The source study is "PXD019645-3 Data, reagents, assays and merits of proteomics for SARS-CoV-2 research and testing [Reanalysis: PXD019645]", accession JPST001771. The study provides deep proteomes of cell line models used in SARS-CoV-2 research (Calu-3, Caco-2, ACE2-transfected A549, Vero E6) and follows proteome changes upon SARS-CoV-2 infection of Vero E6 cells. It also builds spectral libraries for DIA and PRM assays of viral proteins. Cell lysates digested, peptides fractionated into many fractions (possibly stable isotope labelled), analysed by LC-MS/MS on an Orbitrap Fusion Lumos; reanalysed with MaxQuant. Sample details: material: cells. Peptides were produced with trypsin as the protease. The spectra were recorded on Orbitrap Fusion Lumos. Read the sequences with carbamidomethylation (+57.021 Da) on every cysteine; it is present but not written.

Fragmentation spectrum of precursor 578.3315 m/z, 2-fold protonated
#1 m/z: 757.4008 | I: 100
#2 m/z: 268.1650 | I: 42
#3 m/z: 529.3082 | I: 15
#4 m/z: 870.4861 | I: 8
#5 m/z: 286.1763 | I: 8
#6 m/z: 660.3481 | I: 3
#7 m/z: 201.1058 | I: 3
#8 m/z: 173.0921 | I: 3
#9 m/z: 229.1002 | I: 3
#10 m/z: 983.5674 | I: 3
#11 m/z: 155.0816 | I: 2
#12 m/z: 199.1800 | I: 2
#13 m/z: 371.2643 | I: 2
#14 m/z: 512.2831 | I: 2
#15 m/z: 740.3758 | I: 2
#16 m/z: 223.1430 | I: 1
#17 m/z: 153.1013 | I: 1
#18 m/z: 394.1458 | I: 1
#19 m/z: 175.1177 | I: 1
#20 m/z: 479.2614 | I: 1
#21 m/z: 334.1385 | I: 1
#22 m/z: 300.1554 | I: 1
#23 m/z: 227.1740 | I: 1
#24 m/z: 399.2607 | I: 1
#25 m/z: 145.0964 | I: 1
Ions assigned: 145.0964: a2; 155.0816: b2-H2O; 173.0921: b2; 175.1177: y1; 199.1800: internal LL-CO; 201.1058: internal PM-CO; 227.1740: internal LL; 229.1002: internal PM; 268.1650: b3-H2O; 286.1763: b3; 371.2643: a4; 399.2607: b4; 512.2831: y5-NH3; 529.3082: y5; 660.3481: y6; 740.3758: y7-NH3; 757.4008: y7; 870.4861: y8; 983.5674: y9
Candidate sequences:
  ATLLPMPLSGR (99%)
Mods: none
Mass error: +0.2 ppm
Measured neutral mass: 1154.648 Da
Order not shown by the fragments: A1-T2, P7-G10